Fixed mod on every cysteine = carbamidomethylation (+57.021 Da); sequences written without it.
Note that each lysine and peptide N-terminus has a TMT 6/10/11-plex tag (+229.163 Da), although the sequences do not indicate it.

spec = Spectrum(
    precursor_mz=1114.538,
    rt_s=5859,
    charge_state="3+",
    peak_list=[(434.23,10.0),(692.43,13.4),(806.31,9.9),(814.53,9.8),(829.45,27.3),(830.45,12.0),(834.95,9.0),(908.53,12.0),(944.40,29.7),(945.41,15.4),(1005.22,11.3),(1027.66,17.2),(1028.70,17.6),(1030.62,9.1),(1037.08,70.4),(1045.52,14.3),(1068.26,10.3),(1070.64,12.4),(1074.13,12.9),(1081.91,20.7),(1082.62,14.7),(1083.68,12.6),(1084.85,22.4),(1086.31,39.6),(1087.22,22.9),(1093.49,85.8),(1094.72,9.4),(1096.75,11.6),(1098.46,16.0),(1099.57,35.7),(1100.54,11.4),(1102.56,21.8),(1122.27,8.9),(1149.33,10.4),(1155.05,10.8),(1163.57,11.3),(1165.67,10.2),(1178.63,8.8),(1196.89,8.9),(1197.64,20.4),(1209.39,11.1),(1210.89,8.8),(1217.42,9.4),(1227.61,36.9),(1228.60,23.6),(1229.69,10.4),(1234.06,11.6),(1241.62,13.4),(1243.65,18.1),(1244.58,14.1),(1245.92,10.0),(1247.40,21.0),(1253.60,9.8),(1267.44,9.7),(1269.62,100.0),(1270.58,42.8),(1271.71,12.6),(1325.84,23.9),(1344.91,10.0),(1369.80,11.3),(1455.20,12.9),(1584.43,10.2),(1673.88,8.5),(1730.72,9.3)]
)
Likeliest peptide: GFP(ox)GP(ox)P(ox)GPDGLP(ox)GSM(ox)GP(ox)P(ox)GTPSVDHGFLVTR
Reliability: 25%
Runners-up: GFP(ox)GPP(ox)GP(ox)DGLP(ox)GSM(ox)GP(ox)P(ox)GTPSVDHGFLVTR (20%); GFP(ox)GP(ox)P(ox)GPDGLP(ox)GSM(ox)GPP(ox)GTP(ox)SVDHGFLVTR (15%); GFP(ox)GPP(ox)GP(ox)DGLP(ox)GSM(ox)GPP(ox)GTP(ox)SVDHGFLVTR (10%); none of these (30%)
Localization is not certain.
Measured neutral mass: 3340.592 Da
Peak assignments, taking the likeliest candidate: 1269.62 -> b11 | 1093.49 -> y21^2 | 1037.08 -> y20^2 | 1270.58 -> b11+i | 1227.61 -> y11 | 1099.57 -> b9 | 944.40 -> y8 | 829.45 -> y7 | 1325.84 -> b25^2 | 1228.60 -> y11+i | 945.41 -> y8+i | 1241.62 -> a11 | 692.43 -> y6 | 908.53 -> y17^2 | 1100.54 -> b9+i | 1369.80 -> y27^2 | 1584.43 -> b30^2 | 434.23 -> b2 | 806.31 -> y15^2 | 1730.72 -> b16 | 834.95 -> y16^2 | 1122.27 -> y22^2 | 1673.88 -> b15

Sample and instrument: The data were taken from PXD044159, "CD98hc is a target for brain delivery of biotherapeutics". The sample under study is from Homo sapiens. The peptides come from proteins digested with trypsin. Tandem mass spectra were obtained on Orbitrap Fusion by means of CID fragmentation. Fragment m/z values are accurate only to about 0.5.